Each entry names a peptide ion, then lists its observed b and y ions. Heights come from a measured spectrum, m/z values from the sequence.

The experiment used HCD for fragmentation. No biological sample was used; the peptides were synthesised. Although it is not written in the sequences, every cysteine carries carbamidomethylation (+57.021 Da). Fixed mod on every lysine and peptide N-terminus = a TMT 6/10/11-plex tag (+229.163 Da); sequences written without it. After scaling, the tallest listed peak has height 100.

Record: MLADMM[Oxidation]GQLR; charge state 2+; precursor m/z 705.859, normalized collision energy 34
(1123.515,8) "b8+"
(1050.507,8) "y9+"
(995.456,4) "b7+"
(938.435,4) "b6+"
(937.423,4) "y8+"
(791.399,25) "b5+"
(751.359,25) "y6+"
(660.359,100) "b4+"
(545.332,17) "b3+"
(474.295,25) "b2+"
(473.283,12) "y4+"
(361.211,50) "b1+"
(288.203,4) "y2+"
(175.119,42) "y1+"

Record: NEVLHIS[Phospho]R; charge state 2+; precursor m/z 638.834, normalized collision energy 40
(935.551,5) "b6+"
(822.467,24) "b5+"
(685.408,100) "b4+"
(572.324,82) "b3+"
(473.256,61) "b2+"
(411.737,25) "b5++"
(344.213,23) "b1+"
(175.119,36) "y1+"

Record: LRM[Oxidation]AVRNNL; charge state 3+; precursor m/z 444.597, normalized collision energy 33
(833.430,3) "y7+"
(686.394,41) "y6+"
(615.357,23) "y5+"
(543.824,13) "b7++"
(516.289,21) "y4+"
(486.802,3) "b6++"
(408.752,28) "b5++"
(359.218,12) "b4++"
(343.254,28) "b1+"
(323.699,13) "b3++"
(250.181,100) "b2++"
(246.145,5) "y2+"
(132.102,29) "y1+"

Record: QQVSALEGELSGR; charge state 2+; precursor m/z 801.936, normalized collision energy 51
(1018.516,1) "y10+"
(985.552,2) "b7+"
(931.484,1) "y9+"
(860.447,1) "y8+"
(856.509,4) "b6+"
(747.363,2) "y7+"
(743.425,23) "b5+"
(672.388,37) "b4+"
(618.321,13) "y6+"
(585.356,27) "b3+"
(561.299,2) "y5+"
(486.287,77) "b2+"
(432.257,16) "y4+"
(358.229,100) "b1+"
(319.172,15) "y3+"
(232.140,13) "y2+"
(175.119,48) "y1+"

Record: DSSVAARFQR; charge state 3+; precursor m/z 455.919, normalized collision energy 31
(760.404,7) "b6+"
(748.421,3) "y6+"
(689.367,30) "b5+"
(677.384,1) "y5+"
(618.330,58) "b4+"
(596.320,44) "b9++"
(532.290,8) "b8++"
(519.261,100) "b3+"
(511.281,80) "y9++"
(467.764,8) "y8++"
(458.756,26) "b7++"
(432.229,16) "b2+"
(424.248,4) "y7++"
(374.714,3) "y6++"
(345.197,13) "b1+"
(339.196,3) "y5++"
(303.178,4) "y2+"
(175.119,31) "y1+"

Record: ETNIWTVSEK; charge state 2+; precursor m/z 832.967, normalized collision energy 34
(1306.720,13) "y9+"
(1289.657,6) "b9+"
(1205.673,7) "y8+"
(1160.615,9) "b8+"
(1091.630,12) "y7+"
(1073.583,20) "b7+"
(978.546,74) "y6+"
(974.514,27) "b6+"
(873.467,44) "b5+"
(792.466,79) "y5+"
(691.419,45) "y4+"
(687.387,99) "b4+"
(592.350,93) "y3+"
(574.303,100) "b3+"
(546.319,16) "y7++"
(505.318,30) "y2+"
(460.260,32) "b2+"
(376.276,77) "y1+"
(359.213,71) "b1+"

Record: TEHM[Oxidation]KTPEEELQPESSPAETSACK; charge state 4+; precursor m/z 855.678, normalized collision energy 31
(1492.715,5) "y12+"
(1313.141,2) "b19++"
(1266.620,5) "y10+"
(1248.620,3) "b18++"
(1202.660,2) "b6+"
(1179.588,4) "y9+"
(1164.575,14) "b16++"
(1121.059,8) "b15++"
(1092.556,29) "y8+"
(1077.543,12) "b14++"
(995.503,7) "y7+"
(964.495,100) "b12++"
(924.466,10) "y6+"
(900.466,23) "b11++"
(875.763,4) "b19+++"
(843.924,14) "b10++"
(832.749,2) "b18+++"
(795.423,24) "y5+"
(779.403,4) "b9++"
(776.719,1) "b16+++"
(747.708,1) "b15+++"
(746.861,13) "y12++"
(718.698,7) "b14+++"
(714.881,3) "b8++"
(694.376,26) "y4+"
(643.333,21) "b12+++"
(607.344,23) "y3+"
(601.834,4) "b6++"
(600.646,8) "b11+++"
(597.319,1) "b3+"
(590.297,3) "y9++"
(562.952,8) "b10+++"
(551.310,2) "b5++"
(546.781,22) "y8++"
(536.306,35) "y2+"
(519.938,1) "b9+++"
(460.260,1) "b2+"
(398.215,2) "y5++"
(376.276,12) "y1+"
(347.691,2) "y4++"
(304.175,2) "y3++"
(268.657,3) "y2++"

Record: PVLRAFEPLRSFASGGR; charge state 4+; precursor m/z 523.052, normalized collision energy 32
(697.862,21) "y13++"
(681.331,14) "y7+"
(662.344,14) "y12++"
(639.030,24) "b16+++"
(626.884,9) "b9++"
(620.023,8) "b15+++"
(601.016,4) "b14+++"
(594.299,8) "y6+"
(588.810,11) "y11++"
(570.342,6) "b8++"
(548.326,2) "b12+++"
(539.375,4) "b3+"
(524.288,100) "y10++"
(521.816,66) "b7++"
(499.303,6) "b11+++"
(470.292,24) "b10+++"
(457.295,4) "b6++"
(447.231,16) "y5+"
(426.291,13) "b2+"
(383.760,3) "b5++"
(376.194,15) "y4+"
(349.861,3) "y10+++"
(348.242,19) "b4++"
(289.162,6) "y3+"
(175.119,12) "y1+"

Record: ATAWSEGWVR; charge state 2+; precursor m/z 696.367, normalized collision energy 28
(1217.615,18) "b9+"
(1118.547,20) "b8+"
(1091.527,38) "y9+"
(990.479,20) "y8+"
(932.468,48) "b7+"
(919.442,17) "y7+"
(875.446,51) "b6+"
(746.403,19) "b5+"
(733.363,17) "y6+"
(659.371,27) "b4+"
(646.331,8) "y5+"
(546.267,7) "y9++"
(517.288,96) "y4+"
(473.292,44) "b3+"
(402.255,35) "b2+"
(301.207,70) "b1+"
(274.187,7) "y2+"
(175.119,100) "y1+"

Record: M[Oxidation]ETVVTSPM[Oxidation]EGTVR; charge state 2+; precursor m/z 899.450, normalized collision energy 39
(1421.694,3) "y13+"
(1191.604,9) "y11+"
(1092.535,5) "y10+"
(993.512,13) "b7+"
(906.480,9) "b6+"
(892.419,14) "y8+"
(805.433,22) "b5+"
(706.364,24) "b4+"
(607.296,19) "b3+"
(561.299,17) "y5+"
(506.248,15) "b2+"
(432.257,100) "y4+"
(377.206,19) "b1+"
(375.235,5) "y3+"
(274.187,18) "y2+"
(175.119,74) "y1+"

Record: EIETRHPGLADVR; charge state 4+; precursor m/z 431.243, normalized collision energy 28
(858.488,4) "b5+"
(727.410,2) "y7+"
(724.888,2) "b11++"
(667.375,2) "b10++"
(631.856,9) "b9++"
(630.357,20) "y6+"
(625.834,1) "y11++"
(601.339,12) "b3+"
(575.314,39) "b8++"
(573.336,14) "y5+"
(561.312,6) "y10++"
(498.277,100) "b6++"
(483.595,27) "b11+++"
(472.297,5) "b2+"
(460.251,22) "y4+"
(445.252,3) "b10+++"
(429.748,44) "b5++"
(421.573,6) "b9+++"
(389.214,13) "y3+"
(383.879,27) "b8+++"
(374.544,12) "y10+++"
(364.871,2) "b7+++"
(364.208,40) "y7++"
(359.213,6) "b1+"
(332.521,5) "b6+++"
(287.171,1) "y5++"
(274.187,85) "y2+"
(230.629,2) "y4++"
(175.119,5) "y1+"

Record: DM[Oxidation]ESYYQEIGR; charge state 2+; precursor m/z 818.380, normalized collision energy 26
(1461.641,24) "b10+"
(1404.619,17) "b9+"
(1291.535,100) "b8+"
(1162.492,19) "b7+"
(1144.527,25) "y9+"
(1034.434,31) "b6+"
(1015.484,49) "y8+"
(928.452,16) "y7+"
(871.370,46) "b5+"
(765.389,31) "y6+"
(708.307,14) "b4+"
(646.285,26) "y10++"
(621.275,33) "b3+"
(602.326,12) "y5+"
(492.233,14) "b2+"
(474.267,10) "y4+"
(345.224,65) "y3+"
(345.197,43) "b1+"
(232.140,19) "y2+"
(175.119,43) "y1+"